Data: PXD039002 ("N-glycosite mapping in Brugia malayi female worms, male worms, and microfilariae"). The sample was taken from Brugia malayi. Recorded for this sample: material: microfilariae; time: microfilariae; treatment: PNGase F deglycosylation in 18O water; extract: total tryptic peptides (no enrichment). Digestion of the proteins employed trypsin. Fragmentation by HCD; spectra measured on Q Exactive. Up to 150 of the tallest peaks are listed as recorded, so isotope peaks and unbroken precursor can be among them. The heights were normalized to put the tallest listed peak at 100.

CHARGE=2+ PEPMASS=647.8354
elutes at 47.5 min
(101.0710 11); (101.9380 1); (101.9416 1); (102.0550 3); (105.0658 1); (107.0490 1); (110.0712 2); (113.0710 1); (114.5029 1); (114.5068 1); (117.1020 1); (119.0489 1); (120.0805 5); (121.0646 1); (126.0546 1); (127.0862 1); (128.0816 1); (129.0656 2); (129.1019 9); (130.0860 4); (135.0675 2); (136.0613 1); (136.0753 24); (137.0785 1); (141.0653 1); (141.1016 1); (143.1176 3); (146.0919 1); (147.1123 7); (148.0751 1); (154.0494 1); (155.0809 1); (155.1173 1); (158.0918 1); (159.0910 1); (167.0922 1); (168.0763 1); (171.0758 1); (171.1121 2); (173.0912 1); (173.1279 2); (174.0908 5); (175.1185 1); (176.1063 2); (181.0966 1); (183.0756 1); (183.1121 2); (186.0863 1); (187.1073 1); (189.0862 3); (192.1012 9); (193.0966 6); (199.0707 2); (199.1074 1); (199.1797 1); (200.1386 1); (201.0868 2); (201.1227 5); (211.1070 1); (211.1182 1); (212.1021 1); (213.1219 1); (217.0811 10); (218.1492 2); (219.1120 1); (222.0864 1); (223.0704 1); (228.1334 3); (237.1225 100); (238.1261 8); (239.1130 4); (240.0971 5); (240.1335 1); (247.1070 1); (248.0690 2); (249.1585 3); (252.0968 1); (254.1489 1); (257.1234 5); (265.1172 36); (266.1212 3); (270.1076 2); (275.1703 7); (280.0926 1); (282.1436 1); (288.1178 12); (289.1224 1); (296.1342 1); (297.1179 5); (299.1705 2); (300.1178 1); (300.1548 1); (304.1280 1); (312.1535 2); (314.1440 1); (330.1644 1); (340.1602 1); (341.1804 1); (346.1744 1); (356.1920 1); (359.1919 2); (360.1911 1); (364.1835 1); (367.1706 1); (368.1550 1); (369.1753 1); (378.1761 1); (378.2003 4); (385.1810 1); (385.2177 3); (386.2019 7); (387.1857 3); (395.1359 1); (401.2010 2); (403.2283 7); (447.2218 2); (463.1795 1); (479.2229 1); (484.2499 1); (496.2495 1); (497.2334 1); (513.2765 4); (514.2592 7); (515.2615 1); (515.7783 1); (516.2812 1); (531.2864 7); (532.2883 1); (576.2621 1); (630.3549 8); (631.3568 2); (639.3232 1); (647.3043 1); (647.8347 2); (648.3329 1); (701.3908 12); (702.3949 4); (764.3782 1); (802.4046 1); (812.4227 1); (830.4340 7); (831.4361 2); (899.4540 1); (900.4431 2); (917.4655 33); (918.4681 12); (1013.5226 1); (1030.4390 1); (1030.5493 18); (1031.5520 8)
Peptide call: TYISEAVQQGAK (prob. 0.99)
Modifications: none
Chemical formula: C56H91N15O20
Monoisotopic mass: 1293.6565 Da
Precursor error: -0.2 ppm
Neutral mass: 1293.656 Da
Residues the ladder does not order: T1-Y2
Assigned peaks: 237.1225 -> a2 | 265.1172 -> b2 | 917.4655 -> y9 | 136.0753 -> Imm-Y | 1030.5493 -> y10 | 701.3908 -> y7 | 918.4681 -> y9 M+1 | 288.1178 -> int(SEA) | 101.0710 -> Imm-Q | 217.0811 -> int(SE) | 129.1019 -> y1-H2O | 1031.5520 -> y10 M+1 | 630.3549 -> y6 | 238.1261 -> a2 M+1 | 386.2019 -> y4-NH3 | 830.4340 -> y8 | 275.1703 -> y3 | 147.1123 -> y1 | 403.2283 -> y4 | 531.2864 -> y5 | 514.2592 -> y5-NH3 | 201.1227 -> y2-NH3 | 257.1234 -> int(QQ) | 378.2003 -> b3 | 130.0860 -> y1-NH3 | 702.3949 -> y7 M+1 | 228.1334 -> int(VQ) | 189.0862 -> int(SE-CO) | 387.1857 -> int(SEAV) | 102.0550 -> Imm-E | 266.1212 -> b2 M+1 | 385.2177 -> y4-H2O | 143.1176 -> int(AV-CO) | 631.3568 -> y6 M+1 | 129.0656 -> int(GA) | 218.1492 -> y2 | 401.2010 -> int(ISEA) | 199.0707 -> int(SE-H2O) | 299.1705 -> int(AVQ) | 831.4361 -> y8 M+1 | 201.0868 -> int(EA) | 171.1121 -> int(AV) | 647.8347 -> prec++ | 312.1535 -> int(ISE-H2O) | 270.1076 -> int(SEA-H2O) | 900.4431 -> y9-NH3 | 447.2218 -> b4-H2O | 899.4540 -> y9-H2O | 137.0785 -> Imm-Y M+1 | 515.7783 -> y10++ | 200.1386 -> y2-H2O | 648.3329 -> prec++ M+1 | 173.0912 -> int(EA-CO) | 515.2615 -> y5-NH3 M+1 | 812.4227 -> y8-H2O | 532.2883 -> y5 M+1 | 282.1436 -> int(EAV-H2O) | 639.3232 -> prec-NH3++ | 314.1440 -> int(QQG) | 186.0863 -> int(QG) | 330.1644 -> int(ISE) | 516.2812 -> y10++ M+1 | 385.1810 -> int(QQGA) | 158.0918 -> int(QG-CO) | 289.1224 -> int(SEA) M+1 | 300.1548 -> int(EAV) | 1013.5226 -> y10-NH3 | 356.1920 -> int(VQQ) | 764.3782 -> b7 | 576.2621 -> b5-H2O | 183.0756 -> int(EA-H2O) | 346.1744 -> int(YIS-H2O) | 247.1070 -> b2-H2O | 364.1835 -> int(YIS)